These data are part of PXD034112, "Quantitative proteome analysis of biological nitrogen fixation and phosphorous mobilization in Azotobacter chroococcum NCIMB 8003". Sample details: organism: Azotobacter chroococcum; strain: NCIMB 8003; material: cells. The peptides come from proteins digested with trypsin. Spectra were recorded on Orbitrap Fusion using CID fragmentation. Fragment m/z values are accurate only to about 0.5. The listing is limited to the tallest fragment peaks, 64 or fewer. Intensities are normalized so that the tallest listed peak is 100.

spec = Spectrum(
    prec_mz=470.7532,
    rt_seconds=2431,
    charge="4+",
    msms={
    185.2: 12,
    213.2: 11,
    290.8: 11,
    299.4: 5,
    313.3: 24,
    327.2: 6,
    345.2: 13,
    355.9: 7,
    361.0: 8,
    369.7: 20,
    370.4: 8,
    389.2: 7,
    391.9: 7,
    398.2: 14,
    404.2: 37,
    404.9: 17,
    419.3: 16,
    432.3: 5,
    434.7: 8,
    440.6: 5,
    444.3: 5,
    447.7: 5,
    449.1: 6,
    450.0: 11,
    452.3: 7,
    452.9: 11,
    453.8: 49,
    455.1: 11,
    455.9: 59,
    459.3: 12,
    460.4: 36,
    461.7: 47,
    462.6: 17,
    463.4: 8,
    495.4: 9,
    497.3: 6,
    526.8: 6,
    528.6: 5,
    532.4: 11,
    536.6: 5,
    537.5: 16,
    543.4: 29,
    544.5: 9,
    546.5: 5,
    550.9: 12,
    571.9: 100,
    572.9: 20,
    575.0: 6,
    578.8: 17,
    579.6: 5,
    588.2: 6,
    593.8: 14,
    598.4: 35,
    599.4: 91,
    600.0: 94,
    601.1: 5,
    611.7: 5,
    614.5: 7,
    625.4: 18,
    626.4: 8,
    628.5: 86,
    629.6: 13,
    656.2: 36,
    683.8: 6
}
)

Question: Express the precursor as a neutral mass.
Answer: Result 1878.984 Da; calc: (m/z − 1.00728) × 4.

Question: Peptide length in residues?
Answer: The peptide is 17 residues long.

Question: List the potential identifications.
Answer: TGKPLQLGYDFKDGQGR (prob. 99%)

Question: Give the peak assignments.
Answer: b6 2+ 313.3 | b7 2+ 369.7 | b8 2+ 398.2 | y7 2+ 404.2 | y8 2+ 461.7 | b5 497.3 | y5 532.4 | b10 2+ 537.5 | y9 2+ 543.4 | y10 2+ 571.9 | b6 625.4 | b6 isotope 626.4 | y11 2+ 628.5

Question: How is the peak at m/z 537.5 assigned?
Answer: m/z 537.5 is labelled b10 2+, which refers to the first 10 residues (TGKPLQLGYD), charge 2+.

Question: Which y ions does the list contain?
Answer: y5, y7, y8, y9, y10 and y11.

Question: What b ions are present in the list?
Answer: b5, b6, b7, b8 and b10.

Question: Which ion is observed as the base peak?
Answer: m/z 571.9 is labelled y10 2+, which refers to the last 10 residues (GYDFKDGQGR), charge 2+.